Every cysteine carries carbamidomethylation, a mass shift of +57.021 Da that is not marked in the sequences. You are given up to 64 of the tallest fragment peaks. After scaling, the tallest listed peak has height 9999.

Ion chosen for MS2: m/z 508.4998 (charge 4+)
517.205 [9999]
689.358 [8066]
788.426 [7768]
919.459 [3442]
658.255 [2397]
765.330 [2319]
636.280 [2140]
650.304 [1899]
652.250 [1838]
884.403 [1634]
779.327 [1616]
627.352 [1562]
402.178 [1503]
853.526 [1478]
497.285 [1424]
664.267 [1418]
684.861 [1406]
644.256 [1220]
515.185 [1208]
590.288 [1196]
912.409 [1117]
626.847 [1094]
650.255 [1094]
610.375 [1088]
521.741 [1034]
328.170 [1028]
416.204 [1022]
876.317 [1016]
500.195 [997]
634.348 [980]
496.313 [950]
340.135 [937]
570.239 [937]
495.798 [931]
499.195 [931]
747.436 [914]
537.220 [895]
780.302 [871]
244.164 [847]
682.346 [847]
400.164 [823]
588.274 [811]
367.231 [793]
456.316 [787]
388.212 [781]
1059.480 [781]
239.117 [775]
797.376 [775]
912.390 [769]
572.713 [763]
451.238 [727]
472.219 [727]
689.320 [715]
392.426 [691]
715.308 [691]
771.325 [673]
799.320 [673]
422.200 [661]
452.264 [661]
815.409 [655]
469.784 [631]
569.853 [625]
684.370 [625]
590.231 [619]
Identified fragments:
239.117,b2
244.164,y2
388.212,HHL internal
400.164,DFH internal
402.178,b3
456.316,y4
495.798,y8++
497.285,HLFV internal
499.195,b4-H2O
515.185,DDFH internal
517.205,b4
537.220,DFHH internal
626.847,y10++
627.352,y10++ M+1
636.280,a5
658.255,b10++
664.267,b5
684.370,y11++
779.327,b12-H2O++
815.409,y13++
853.526,y7
876.317,b7-H2O
Hits:
* HTYDFDDFHHLFVLPK, 99%
Mods: none
Monoisotopic mass: 2029.9686 Da
Cleavages seen: 10 of 15
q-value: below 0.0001
Residues whose order the peaks leave open: H1-T2, D7-F8, L11-F12, V13-L14, P15-K16

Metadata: Origin (species): Adineta vaga. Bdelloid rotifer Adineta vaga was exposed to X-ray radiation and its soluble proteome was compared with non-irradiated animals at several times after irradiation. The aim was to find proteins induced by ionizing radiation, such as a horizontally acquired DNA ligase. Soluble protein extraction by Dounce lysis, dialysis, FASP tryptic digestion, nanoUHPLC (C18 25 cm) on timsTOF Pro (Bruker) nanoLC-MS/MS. Experimental condition: material: whole animal soluble protein extract. Proteins were subjected to digestion with trypsin. What were the spectra measured on? timsTOF Pro.